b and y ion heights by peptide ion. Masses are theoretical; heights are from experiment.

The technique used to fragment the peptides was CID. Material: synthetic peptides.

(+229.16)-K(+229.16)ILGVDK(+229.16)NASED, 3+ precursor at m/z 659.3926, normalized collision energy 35
[294.218] 65 = b1²⁺
[350.119] 22 = y3
[350.760] 152 = b2²⁺
[407.302] 217 = b3²⁺
[421.157] 11 = y4
[435.812] 174 = b4²⁺
[485.347] 152 = b5²⁺
[504.246] 22 = y7²⁺
[535.199] 43 = y5
[542.860] 1000 = b6²⁺
[553.780] 33 = y8²⁺
[582.291] 33 = y9²⁺
[587.428] 98 = b1
[638.833] 206 = y10²⁺
[700.512] 43 = b2
[721.489] 98 = b7²⁺
[778.511] 98 = b8²⁺
[813.596] 76 = b3
[814.029] 43 = b9²⁺
[857.545] 76 = b10²⁺
[870.618] 22 = b4
[892.457] 217 = y6
[969.686] 33 = b5
[1007.484] 98 = y7
[1084.713] 33 = b6
[1106.553] 33 = y8
[1163.574] 141 = y9
[1276.658] 33 = y10
[1389.742] 22 = y11

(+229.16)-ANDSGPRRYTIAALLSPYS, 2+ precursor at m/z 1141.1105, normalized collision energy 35
[366.166] 20 = y3
[415.250] 20 = b2
[453.198] 10 = y4
[530.277] 240 = b3
[617.309] 10 = b4
[674.331] 20 = b5
[766.413] 40 = b12²⁺
[771.383] 20 = b6
[801.931] 40 = b13²⁺
[804.449] 10 = y14²⁺
[832.960] 70 = y15²⁺
[858.473] 90 = b14²⁺
[876.476] 1000 = y16²⁺
[915.015] 70 = b15²⁺
[927.485] 40 = b7
[933.989] 30 = y17²⁺
[934.524] 30 = y9
[958.531] 80 = b16²⁺
[991.010] 10 = y18²⁺
[1007.058] 20 = b17²⁺
[1035.572] 30 = y10
[1083.586] 20 = b8
[1088.589] 240 = b18²⁺
[1354.737] 40 = y12
[1664.912] 10 = y15
[1751.944] 120 = y16

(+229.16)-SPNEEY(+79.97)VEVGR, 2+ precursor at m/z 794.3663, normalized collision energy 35
[232.140] 60 = y2
[317.202] 470 = b1
[331.209] 320 = y3
[414.255] 80 = b2
[460.251] 70 = y4
[528.298] 100 = b3
[559.320] 80 = y5
[587.742] 10 = y9²⁺
[636.269] 150 = y10²⁺
[657.341] 230 = b4
[786.383] 380 = b5
[802.349] 150 = y6
[931.392] 160 = y7
[1029.413] 170 = b6
[1060.435] 20 = y8
[1128.481] 130 = b7
[1174.478] 190 = y9
[1257.524] 390 = b8
[1271.530] 1000 = y10
[1356.592] 190 = b9
[1413.614] 120 = b10

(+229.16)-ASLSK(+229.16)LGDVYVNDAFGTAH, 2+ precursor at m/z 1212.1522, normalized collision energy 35
[385.183] 40 = y4
[388.239] 30 = b2
[501.323] 30 = b3
[532.251] 60 = y5
[588.355] 30 = b4
[603.289] 190 = y6
[665.411] 70 = b9²⁺
[718.315] 40 = y7
[746.942] 180 = b10²⁺
[796.477] 120 = b11²⁺
[832.358] 100 = y8
[853.498] 80 = b12²⁺
[911.012] 1000 = b13²⁺
[918.478] 10 = y15²⁺
[931.427] 80 = y9
[945.613] 180 = b5
[946.530] 380 = b14²⁺
[1018.536] 10 = y17²⁺
[1020.064] 500 = b15²⁺
[1048.575] 420 = b16²⁺
[1058.697] 230 = b6
[1062.052] 40 = y18²⁺
[1094.490] 150 = y10
[1099.099] 280 = b17²⁺
[1115.719] 90 = b7
[1134.617] 730 = b18²⁺
[1193.559] 230 = y11
[1230.746] 880 = b8
[1308.585] 20 = y12
[1329.814] 270 = b9
[1365.607] 90 = y13
[1478.691] 50 = y14
[1492.878] 220 = b10
[1591.946] 230 = b11
[1705.989] 80 = b12
[1821.016] 360 = b13
[1835.949] 20 = y15
[1892.053] 90 = b14
[1922.981] 30 = y16

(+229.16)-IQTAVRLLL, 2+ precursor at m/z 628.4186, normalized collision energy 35
[245.186] 10 = y2
[343.254] 130 = b1
[449.787] 370 = b6²⁺
[471.313] 90 = b2
[506.329] 170 = b7²⁺
[514.371] 30 = y4
[562.871] 300 = b8²⁺
[572.361] 1000 = b3
[613.440] 30 = y5
[643.398] 170 = b4
[684.477] 50 = y6
[742.466] 90 = b5
[785.524] 110 = y7
[913.583] 310 = y8

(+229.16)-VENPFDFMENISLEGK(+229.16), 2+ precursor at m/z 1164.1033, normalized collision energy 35
[376.276] 40 = y1
[433.297] 310 = y2
[458.281] 100 = b2
[559.816] 10 = y8²⁺
[562.340] 170 = y3
[572.324] 240 = b3
[669.377] 10 = b4
[762.456] 210 = y5
[816.445] 40 = b5
[829.919] 70 = y12²⁺
[875.540] 100 = y6
[931.472] 1000 = b6
[989.583] 140 = y7
[999.988] 50 = y15²⁺
[1078.541] 160 = b7
[1118.625] 130 = y8
[1209.581] 70 = b8
[1249.666] 240 = y9
[1338.624] 120 = b9
[1396.734] 900 = y10
[1452.667] 90 = b10
[1511.761] 90 = y11
[1565.751] 150 = b11
[1652.783] 30 = b12
[1658.830] 10 = y12
[1755.882] 260 = y13
[1765.867] 30 = b13
[1869.925] 100 = y14
[1894.909] 130 = b14
[1998.968] 60 = y15